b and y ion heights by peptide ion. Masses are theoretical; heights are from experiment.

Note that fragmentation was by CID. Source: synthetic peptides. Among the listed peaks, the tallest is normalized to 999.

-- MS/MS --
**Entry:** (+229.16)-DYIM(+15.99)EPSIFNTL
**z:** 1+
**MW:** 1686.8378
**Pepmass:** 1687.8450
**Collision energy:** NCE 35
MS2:
508.260;135 [b2] / 621.345;291 [b3] / 768.380;208 [b4] / 791.430;229 [y7] / 897.423;999 [b5] /
920.472;42 [y8] / 994.475;52 [b6] / 1067.508;62 [y9] / 1081.507;219 [b7] / 1180.592;31 [y10] /
1194.591;666 [b8] / 1341.660;603 [b9] / 1343.655;114 [y11] / 1455.703;510 [b10] / 1556.750;437 [b11]

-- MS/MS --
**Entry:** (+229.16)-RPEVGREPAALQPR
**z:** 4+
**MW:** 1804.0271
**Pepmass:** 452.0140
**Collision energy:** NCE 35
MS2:
175.119;70 [y1] / 193.639;70 [b1(2+)] / 242.166;20 [b2(2+)] / 257.161;20 [y4(2+)] / 272.172;230 [y2] /
292.679;70 [y5(2+)] / 306.687;160 [b3(2+)] / 308.857;440 [b6(3+)] / 346.533;80 [y9(3+)] / 351.872;999 [b7(3+)] /
356.221;20 [b4(2+)] / 365.540;10 [y10(3+)] / 376.724;70 [y7(2+)] / 384.732;100 [b5(2+)] / 386.271;60 [b1] /
398.563;130 [y11(3+)] / 400.230;210 [y3] / 407.902;80 [b9(3+)] / 431.581;140 [b10(3+)] / 441.246;290 [y8(2+)] /
462.782;60 [b6(2+)] / 469.275;220 [b11(3+)] / 473.928;70 [y13(3+)] / 483.324;20 [b2] / 511.961;939 [b12(3+)] /
513.314;310 [y4] / 519.296;869 [y9(2+)] / 527.304;50 [b7(2+)] / 544.312;110 [b13(3+)] / 547.807;170 [y10(2+)] /
584.352;320 [y5] / 597.341;320 [y11(2+)] / 611.349;30 [b9(2+)] / 646.867;80 [b10(2+)] / 655.389;80 [y6] /
661.862;40 [y12(2+)] / 703.409;170 [b11(2+)] / 710.389;150 [y13(2+)] / 711.435;40 [b4] / 752.441;400 [y7] /
767.439;40 [b12(2+)] / 768.457;60 [b5] / 881.484;20 [y8]

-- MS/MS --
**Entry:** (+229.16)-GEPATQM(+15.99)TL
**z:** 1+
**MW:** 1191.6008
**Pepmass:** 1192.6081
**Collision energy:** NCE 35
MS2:
380.185;20 [y3] / 416.234;529 [b2] / 513.287;60 [b3] / 584.324;390 [b4] / 609.291;30 [y5] /
685.372;430 [b5] / 777.381;959 [y7] / 813.430;999 [b6] / 906.424;40 [y8] / 960.466;460 [b7] /
1061.513;549 [b8]

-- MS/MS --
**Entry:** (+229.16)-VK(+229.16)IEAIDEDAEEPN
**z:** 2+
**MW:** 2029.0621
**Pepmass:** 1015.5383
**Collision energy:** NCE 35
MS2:
359.156;12 [y3] / 614.389;219 [b7(2+)] / 674.263;12 [y6] / 678.911;49 [b8(2+)] / 686.497;24 [b2] /
736.424;426 [b9(2+)] / 771.943;97 [b10(2+)] / 799.581;49 [b3] / 803.305;24 [y7] / 836.464;463 [b11(2+)] /
900.985;999 [b12(2+)] / 918.332;12 [y8] / 928.623;73 [b4] / 949.512;573 [b13(2+)] / 999.660;548 [b5] /
1112.744;37 [b6] / 1227.771;110 [b7] / 1356.814;24 [b8] / 1471.841;24 [b9] / 1542.878;24 [b10] /
1671.921;49 [b11] / 1800.963;61 [b12]

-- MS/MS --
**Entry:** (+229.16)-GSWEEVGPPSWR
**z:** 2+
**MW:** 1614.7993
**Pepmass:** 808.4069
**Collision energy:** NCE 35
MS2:
287.192;80 [b1] / 361.198;40 [y2] / 374.224;110 [b2] / 448.230;10 [y3] / 545.283;40 [y4] /
560.303;190 [b3] / 642.336;490 [y5] / 665.315;20 [y11(2+)] / 689.346;689 [b4] / 699.357;709 [y6] /
798.426;629 [y7] / 818.388;999 [b5] / 917.457;779 [b6] / 927.468;519 [y8] / 974.478;959 [b7] /
1056.511;200 [y9] / 1071.531;80 [b8] / 1168.584;10 [b9] / 1242.590;160 [y10] / 1255.616;120 [b10] /
1329.622;120 [y11] / 1441.695;140 [b11]

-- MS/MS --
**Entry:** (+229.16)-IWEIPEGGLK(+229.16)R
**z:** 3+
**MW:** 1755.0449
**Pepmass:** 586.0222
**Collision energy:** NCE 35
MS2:
175.119;40 [y1] / 343.254;160 [b1] / 351.745;10 [y4(2+)] / 380.256;999 [y5(2+)] / 493.303;240 [y7(2+)] /
529.334;60 [b2] / 532.377;20 [y2] / 549.845;779 [y8(2+)] / 614.367;60 [y9(2+)] / 658.376;410 [b3] /
702.482;10 [y4] / 707.406;480 [y10(2+)] / 759.504;40 [y5] / 771.460;250 [b4] / 791.474;190 [b10(2+)] /
888.546;10 [y6] / 985.599;120 [y7] / 997.556;220 [b6]

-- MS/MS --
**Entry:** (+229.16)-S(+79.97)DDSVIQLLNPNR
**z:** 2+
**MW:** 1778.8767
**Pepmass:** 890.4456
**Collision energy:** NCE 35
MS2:
363.716;10 [y6(2+)] / 386.215;320 [y3] / 397.169;80 [b1] / 484.288;40 [y8(2+)] / 500.258;460 [y4] /
512.195;200 [b2] / 533.822;60 [y9(2+)] / 577.338;60 [y10(2+)] / 613.342;350 [y5] / 627.222;579 [b3] /
634.852;70 [y11(2+)] / 692.365;110 [y12(2+)] / 714.254;150 [b4] / 726.426;380 [y6] / 813.323;290 [b5] /
854.484;699 [y7] / 926.407;260 [b6] / 967.568;380 [y8] / 1054.466;150 [b7] / 1066.637;110 [y9] /
1153.669;999 [y10] / 1167.550;160 [b8] / 1268.696;460 [y11] / 1280.634;320 [b9] / 1383.723;210 [y12] /
1394.677;300 [b10] / 1491.729;20 [b11] / 1605.772;80 [b12]

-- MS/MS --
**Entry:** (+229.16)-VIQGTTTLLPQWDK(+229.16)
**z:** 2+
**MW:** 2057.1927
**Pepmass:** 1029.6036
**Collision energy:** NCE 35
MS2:
329.239;70 [b1] / 376.276;210 [y1] / 442.323;70 [b2] / 491.303;30 [y2] / 570.381;110 [b3] /
627.403;40 [b4] / 677.382;60 [y3] / 728.450;70 [b5] / 805.441;20 [y4] / 829.498;80 [b6] /
902.493;999 [y5] / 930.546;110 [b7] / 1015.577;170 [y6] / 1043.630;180 [b8] / 1128.661;100 [y7] /
1156.714;559 [b9] / 1229.709;60 [y8] / 1330.757;60 [y9] / 1381.825;20 [b11] / 1431.804;30 [y10] /
1488.826;90 [y11] / 1567.905;20 [b12] / 1616.885;40 [y12] / 1682.932;100 [b13] / 1729.969;50 [y13]

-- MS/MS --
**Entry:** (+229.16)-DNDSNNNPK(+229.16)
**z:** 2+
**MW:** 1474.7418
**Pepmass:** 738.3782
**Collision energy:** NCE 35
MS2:
345.197;100 [b1] / 351.211;10 [y4(2+)] / 376.276;210 [y1] / 408.232;20 [y5(2+)] / 459.240;70 [b2] /
473.328;699 [y2] / 509.262;70 [y7(2+)] / 566.283;50 [y8(2+)] / 574.267;999 [b3] / 587.371;180 [y3] /
661.299;260 [b4] / 701.414;150 [y4] / 775.342;90 [b5] / 815.457;110 [y5] / 889.385;170 [b6] /
902.489;729 [y6] / 1003.428;569 [b7] / 1017.516;30 [y7] / 1100.481;40 [b8] / 1131.559;140 [y8]

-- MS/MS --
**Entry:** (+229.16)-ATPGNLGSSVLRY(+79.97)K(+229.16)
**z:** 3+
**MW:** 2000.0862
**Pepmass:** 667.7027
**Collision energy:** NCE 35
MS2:
301.207;240 [b1] / 376.276;180 [y1] / 388.207;50 [y3(2+)] / 402.255;390 [b2] / 444.749;170 [y4(2+)] /
494.283;220 [y5(2+)] / 499.308;30 [b3] / 537.799;120 [y6(2+)] / 556.329;70 [b4] / 581.315;160 [y7(2+)] /
609.826;130 [y8(2+)] / 619.305;280 [y2] / 670.372;120 [b5] / 691.901;130 [b12(2+)] / 723.389;80 [y10(2+)] /
751.900;480 [y11(2+)] / 775.406;40 [y3] / 783.456;200 [b6] / 800.427;999 [y12(2+)] / 813.416;120 [b13(2+)] /
840.478;130 [b7] / 850.950;220 [y13(2+)] / 888.491;70 [y4] / 927.510;120 [b8] / 987.559;30 [y5] /
1014.542;70 [b9] / 1074.591;20 [y6] / 1113.610;60 [b10] / 1161.623;20 [y7] / 1218.645;30 [y8] /
1226.694;20 [b11] / 1445.771;20 [y10]

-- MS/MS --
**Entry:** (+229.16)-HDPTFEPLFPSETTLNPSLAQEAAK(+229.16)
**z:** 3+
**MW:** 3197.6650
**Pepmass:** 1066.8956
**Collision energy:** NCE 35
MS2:
376.276;444 [y1] / 447.313;92 [y2] / 478.737;37 [b6(2+)] / 482.256;74 [b2] / 518.350;55 [y3] /
523.806;37 [y8(2+)] / 527.264;37 [b7(2+)] / 572.332;111 [y9(2+)] / 579.309;19 [b3] / 629.354;111 [y10(2+)] /
647.393;130 [y4] / 657.340;111 [b9(2+)] / 680.357;55 [b4] / 685.896;55 [y11(2+)] / 705.866;74 [b10(2+)] /
736.420;19 [y12(2+)] / 749.382;37 [b11(2+)] / 775.451;222 [y5] / 786.943;55 [y13(2+)] / 813.904;148 [b12(2+)] /
827.425;166 [b5] / 846.488;296 [y6] / 851.465;37 [y14(2+)] / 864.428;74 [b13(2+)] / 894.981;37 [y15(2+)] /
914.951;204 [b14(2+)] / 943.507;314 [y16(2+)] / 956.468;240 [b6] / 959.572;222 [y7] / 971.493;333 [b15(2+)] /
1017.041;240 [y17(2+)] / 1028.515;999 [b16(2+)] / 1046.604;166 [y8] / 1053.520;37 [b7] / 1120.557;74 [b18(2+)] /
1122.110;74 [y19(2+)] / 1143.657;980 [y9] / 1166.604;130 [b8] / 1177.099;185 [b19(2+)] / 1186.631;55 [y20(2+)] /
1212.618;333 [b20(2+)] / 1257.700;314 [y10] / 1260.165;74 [y21(2+)] / 1276.647;222 [b21(2+)] / 1310.689;37 [y22(2+)] /
1313.673;314 [b9] / 1341.168;166 [b22(2+)] / 1359.215;74 [y23(2+)] / 1370.784;74 [y11] / 1376.687;166 [b23(2+)] /
1412.206;166 [b24(2+)] / 1416.729;111 [y24(2+)] / 1471.832;37 [y12] / 1572.879;37 [y13] / 1626.800;55 [b12] /
1828.896;19 [b14] / 1886.007;111 [y16]

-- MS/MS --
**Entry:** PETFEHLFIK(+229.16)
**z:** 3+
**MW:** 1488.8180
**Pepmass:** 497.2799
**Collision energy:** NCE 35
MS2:
227.103;110 [b2] / 318.718;20 [y3(2+)] / 328.150;30 [b3] / 371.164;440 [b6(2+)] / 375.260;40 [y4(2+)] /
376.276;450 [y1] / 427.706;599 [b7(2+)] / 443.789;100 [y5(2+)] / 475.219;90 [b4] / 489.360;539 [y2] /
501.240;40 [b8(2+)] / 508.311;20 [y6(2+)] / 557.782;100 [b9(2+)] / 581.845;100 [y7(2+)] / 604.261;80 [b5] /
632.369;999 [y8(2+)] / 636.428;729 [y3] / 696.890;300 [y9(2+)] / 741.320;290 [b6] / 749.512;100 [y4] /
854.404;60 [b7] / 1001.473;40 [b8]